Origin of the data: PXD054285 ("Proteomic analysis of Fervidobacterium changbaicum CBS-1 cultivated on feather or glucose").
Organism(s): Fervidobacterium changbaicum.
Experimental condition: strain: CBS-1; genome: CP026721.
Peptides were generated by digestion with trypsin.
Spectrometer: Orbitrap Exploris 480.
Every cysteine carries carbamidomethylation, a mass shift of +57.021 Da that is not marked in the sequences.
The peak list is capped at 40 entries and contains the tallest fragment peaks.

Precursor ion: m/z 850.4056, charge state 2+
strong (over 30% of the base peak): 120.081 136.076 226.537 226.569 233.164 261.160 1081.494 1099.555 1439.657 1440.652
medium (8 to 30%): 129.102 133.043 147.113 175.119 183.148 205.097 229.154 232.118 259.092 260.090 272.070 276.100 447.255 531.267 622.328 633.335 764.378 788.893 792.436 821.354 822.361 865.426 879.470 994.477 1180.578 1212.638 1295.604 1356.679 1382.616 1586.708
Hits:
- IFGSDVSETMWSNVK | 0.99
Modified residues: none
Precursor error: +2.5 ppm
Cleavages seen: 12 of 14
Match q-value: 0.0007
Source protein: TatD family deoxyribonuclease (CBS1_02490, A0ABX5QQJ1)
Residues: 239-253
Neutral mass: 1698.797 Da
Peak labels:
120.08	imm. F
129.10	y1-H2O
147.11	y1
205.10	internal FG
229.15	y2-NH3
233.16	a2
260.09	internal GSD
261.16	b2
447.26	y4
633.34	y5
764.38	y6
865.43	y7
994.48	y8
1081.49	y9
1180.58	y10
1295.60	y11
1382.62	y12
1439.66	y13
1440.65	y13 isotope
1586.71	y14